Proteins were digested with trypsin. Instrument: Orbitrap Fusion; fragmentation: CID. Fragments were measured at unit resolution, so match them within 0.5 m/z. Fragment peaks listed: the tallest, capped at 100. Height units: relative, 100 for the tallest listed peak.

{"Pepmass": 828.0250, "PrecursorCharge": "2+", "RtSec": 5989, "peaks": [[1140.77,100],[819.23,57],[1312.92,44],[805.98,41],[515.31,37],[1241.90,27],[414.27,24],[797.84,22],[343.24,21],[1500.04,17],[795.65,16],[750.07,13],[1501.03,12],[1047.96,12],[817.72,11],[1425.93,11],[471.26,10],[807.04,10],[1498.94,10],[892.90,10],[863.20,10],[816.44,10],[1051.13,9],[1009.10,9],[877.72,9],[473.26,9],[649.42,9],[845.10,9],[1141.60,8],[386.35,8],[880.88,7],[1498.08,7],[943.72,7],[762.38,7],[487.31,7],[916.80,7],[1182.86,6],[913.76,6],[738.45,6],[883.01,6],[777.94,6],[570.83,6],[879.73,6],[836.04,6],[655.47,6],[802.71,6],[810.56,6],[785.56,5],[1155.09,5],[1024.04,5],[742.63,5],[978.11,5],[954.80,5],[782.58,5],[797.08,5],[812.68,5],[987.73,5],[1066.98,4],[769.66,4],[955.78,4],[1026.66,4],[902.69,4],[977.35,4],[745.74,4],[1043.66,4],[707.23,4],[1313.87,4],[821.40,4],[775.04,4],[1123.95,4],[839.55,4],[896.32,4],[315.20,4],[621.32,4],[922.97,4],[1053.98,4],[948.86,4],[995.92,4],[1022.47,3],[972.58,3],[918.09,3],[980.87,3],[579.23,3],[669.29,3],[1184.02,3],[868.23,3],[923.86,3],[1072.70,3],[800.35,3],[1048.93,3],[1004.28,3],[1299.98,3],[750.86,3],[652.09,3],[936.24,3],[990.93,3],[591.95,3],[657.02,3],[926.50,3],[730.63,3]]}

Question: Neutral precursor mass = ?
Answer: 1654.035 Da, i.e. (m/z − 1.00728) × 2.

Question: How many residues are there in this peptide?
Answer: 11 residues.

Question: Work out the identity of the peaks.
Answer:
y2 +PK[+229.1629]: 473.26
y4 +IR: 742.63
y7 +GLM: 1043.66
y8 +P: 1140.77
y8^2: 570.83
y9 +T: 1241.90
y10 +A: 1312.92
b1 +[+229.1629]-L: 343.24
b2 +A: 414.27
b3 +T: 515.31
b6 +PGL: 782.58
b9 +MIR: 1182.86
a1: 315.20
a2: 386.35
a3: 487.31
precursor-H2O^2: 819.23
y8 13C: 1141.60
b9 13C: 1184.02
y10 13C: 1313.87

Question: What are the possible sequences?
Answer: [+229.1629]-LATPGLMIRPK[+229.1629] - very strong